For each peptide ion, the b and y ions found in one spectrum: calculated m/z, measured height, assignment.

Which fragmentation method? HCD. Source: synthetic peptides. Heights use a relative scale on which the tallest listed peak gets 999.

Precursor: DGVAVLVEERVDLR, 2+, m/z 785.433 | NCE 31
175.119 100 y1
272.124 60 b3
288.203 999 y2
343.161 80 b4
442.230 40 b5
555.314 20 b6
649.875 20 y11++
658.399 20 y5
727.920 210 y13++
787.442 20 y6
916.485 10 y7
1068.568 10 b10
1128.637 10 y9
1167.637 50 b11
1282.664 390 b12
1395.748 10 b13

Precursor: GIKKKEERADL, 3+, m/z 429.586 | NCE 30
132.102 50 y1
171.113 60 b2
247.129 10 y2
278.202 60 b5++
342.724 20 b6++
427.303 10 b4
430.727 60 y7++
474.267 40 y4
494.775 240 y8++
520.814 10 b9++
558.822 999 y9++
578.328 140 b10++
603.310 100 y5
615.364 20 y10++
732.352 140 y6
860.447 170 y7
988.542 50 y8

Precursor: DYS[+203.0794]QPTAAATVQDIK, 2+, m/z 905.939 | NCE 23
147.113 30 y1
260.197 20 y2
279.098 240 b2
375.224 30 y3
503.282 60 y4
557.809 170 y11++
569.209 10 b3
602.351 30 y5
621.838 70 y12++
703.398 90 y6
774.436 120 y7
845.473 160 y8
916.510 50 y9
1017.557 40 y10
1114.610 999 y11
1242.669 30 y12

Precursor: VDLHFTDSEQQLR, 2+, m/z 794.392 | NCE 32
175.119 110 y1
215.103 50 b2
288.203 20 y2
416.262 20 y3
465.246 260 b4
544.320 80 y4
612.314 100 b5
630.802 460 y10++
687.344 170 y11++
744.857 40 y12++
760.395 290 y6
828.389 20 b7
875.422 190 y7
976.469 649 y8
1123.538 999 y9
1260.597 130 y10

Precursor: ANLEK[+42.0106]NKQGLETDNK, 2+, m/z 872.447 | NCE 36
147.113 240 y1
186.087 999 b2
261.156 480 y2
299.171 450 b3
376.183 170 y3
428.214 90 b4
477.230 230 y4
598.320 50 b5
606.273 80 y5
776.378 240 y7
968.516 60 b8
1032.532 170 y9
1146.575 200 y10

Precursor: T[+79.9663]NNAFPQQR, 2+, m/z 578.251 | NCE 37
175.119 120 y1
264.648 50 y4++
303.178 30 y2
338.182 10 y5++
410.107 10 b3
431.236 40 y3
528.289 999 y4
675.357 410 y5
746.394 470 y6
860.437 120 y7
974.480 70 y8

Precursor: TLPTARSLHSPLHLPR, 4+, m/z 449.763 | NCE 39
175.119 380 y1
193.132 10 y3++
215.139 190 b2
261.661 460 y4++
272.172 559 y2
318.203 90 y5++
357.214 20 y9+++
366.729 160 y6++
385.256 629 y3
410.245 120 y7++
478.775 20 y8++
495.620 30 y13+++
522.315 999 y4
527.971 20 y14+++
635.399 300 y5
692.402 60 y12++
732.452 749 y6
742.926 140 y13++
791.452 20 y14++
819.484 210 y7
956.542 20 y8

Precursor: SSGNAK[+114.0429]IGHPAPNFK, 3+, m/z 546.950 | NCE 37
147.113 220 y1
175.071 220 b2
294.181 190 y2
337.187 150 y6++
346.136 40 b4
405.716 40 y7++
408.224 80 y3
417.173 30 b5
434.227 30 y8++
490.769 110 y9++
505.277 959 y4
576.314 200 y5
611.838 80 y10++
647.357 170 y11++
673.367 999 y6
704.378 40 y12++
732.889 60 y13++
810.426 60 y7
867.447 340 y8
980.531 230 y9
1222.669 40 y10

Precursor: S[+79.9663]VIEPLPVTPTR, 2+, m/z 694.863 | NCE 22
267.074 70 b2
335.698 20 y6++
373.219 120 y3
380.158 340 b3
440.766 170 y8++
474.267 110 y4
505.287 150 y9++
509.201 330 b4
561.830 120 y10++
670.388 420 y6
719.338 80 b6
783.472 20 y7
880.525 999 y8
915.459 20 b8
1009.568 310 y9
1016.506 20 b9
1122.652 30 y10

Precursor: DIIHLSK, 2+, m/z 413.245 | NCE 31
147.113 549 y1
229.118 470 b2
234.145 330 y2
240.134 70 b4++
242.648 120 y4++
299.190 320 y5++
347.229 569 y3
355.732 90 y6++
479.261 220 b4
484.288 719 y4
592.345 60 b5
597.372 999 y5
679.377 50 b6

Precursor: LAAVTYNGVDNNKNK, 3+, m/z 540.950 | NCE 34
147.113 260 y1
185.128 999 b2
256.166 360 b3
261.156 210 y2
389.251 60 y3
444.730 110 y8++
501.752 180 y9++
503.294 70 y4
583.283 260 y10++
617.337 250 y5
633.807 430 y11++
683.341 150 y12++
718.860 220 y13++
732.363 380 y6
754.379 150 y14++
831.432 130 y7
888.453 509 y8
889.478 130 b9
1002.496 420 y9
1004.505 50 b10
1165.560 150 y10
1266.607 170 y11

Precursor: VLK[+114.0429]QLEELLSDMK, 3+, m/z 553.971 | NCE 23
147.113 50 y1
213.160 250 b2
278.153 180 y2
297.152 60 y5++
348.724 130 b5++
353.694 80 y6++
393.180 90 y3
413.245 460 b6++
418.215 110 y7++
455.298 80 b3
477.766 310 b7++
480.212 709 y4
534.308 420 b8++
583.356 110 b4
590.850 160 b9++
593.296 919 y5
696.440 170 b5
706.380 490 y6
724.377 999 y11++
780.919 220 y12++
825.483 140 b6
835.423 739 y7
954.525 380 b7
964.466 220 y8
1067.609 190 b8